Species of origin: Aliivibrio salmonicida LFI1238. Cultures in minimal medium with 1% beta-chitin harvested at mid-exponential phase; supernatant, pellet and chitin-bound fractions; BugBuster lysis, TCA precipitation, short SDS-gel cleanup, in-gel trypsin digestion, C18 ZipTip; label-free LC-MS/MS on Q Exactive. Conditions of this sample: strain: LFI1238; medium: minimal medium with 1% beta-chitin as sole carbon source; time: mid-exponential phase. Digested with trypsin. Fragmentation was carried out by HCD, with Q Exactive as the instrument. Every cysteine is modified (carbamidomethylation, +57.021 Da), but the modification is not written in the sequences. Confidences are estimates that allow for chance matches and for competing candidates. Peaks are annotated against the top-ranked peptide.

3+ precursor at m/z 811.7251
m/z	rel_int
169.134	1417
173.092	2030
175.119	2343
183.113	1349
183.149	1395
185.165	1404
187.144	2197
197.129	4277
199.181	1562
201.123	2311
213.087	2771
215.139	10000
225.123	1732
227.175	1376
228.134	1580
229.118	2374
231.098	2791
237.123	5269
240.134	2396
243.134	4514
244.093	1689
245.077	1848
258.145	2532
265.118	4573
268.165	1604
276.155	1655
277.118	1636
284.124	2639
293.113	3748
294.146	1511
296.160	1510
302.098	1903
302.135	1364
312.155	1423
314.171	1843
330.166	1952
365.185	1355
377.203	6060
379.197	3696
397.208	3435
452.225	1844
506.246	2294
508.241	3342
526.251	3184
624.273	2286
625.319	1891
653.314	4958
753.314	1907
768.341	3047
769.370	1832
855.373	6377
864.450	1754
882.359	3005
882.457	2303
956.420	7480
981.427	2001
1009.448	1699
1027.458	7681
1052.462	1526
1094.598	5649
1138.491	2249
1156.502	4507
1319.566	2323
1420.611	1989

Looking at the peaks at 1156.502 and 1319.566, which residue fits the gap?
Difference 163.064, in line with tyrosine (Y) (residue mass 163.063).

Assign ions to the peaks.
- 173.092: AT internal
- 183.113: SL-18 internal
- 199.181: LL-28 internal
- 201.123: SL internal
- 213.087: TE-18 internal
- 215.139: a2
- 225.123: b2-18
- 227.175: LL internal
- 229.118: EV internal
- 231.098: TE internal
- 237.123: TY-28 internal
- 243.134: b2
- 258.145: y2-18
- 265.118: TY internal
- 276.155: y2
- 277.118: FE internal
- 284.124: ATE-18 internal
- 293.113: YE internal
- 296.160: b3-18
- 302.135: ATE internal
- 312.155: TEV-18 internal
- 314.171: b3
- 330.166: TEV internal
- 377.203: y3
- 397.208: b4-18
- 506.246: y4
- 526.251: b5-18
- 625.319: b6-18
- 653.314: y5
- 768.341: y6
- 769.370: b8-18
- 855.373: y7
- 882.457: b9-18
- 956.420: y8
- 1009.448: y9-18
- 1027.458: y9
- 1138.491: y10-18
- 1156.502: y10
- 1319.566: y11
- 1420.611: y12

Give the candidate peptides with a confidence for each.
- ELATEVGSLLTYEATSDFETEK (almost certain, 99%)

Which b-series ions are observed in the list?
b2 and b3.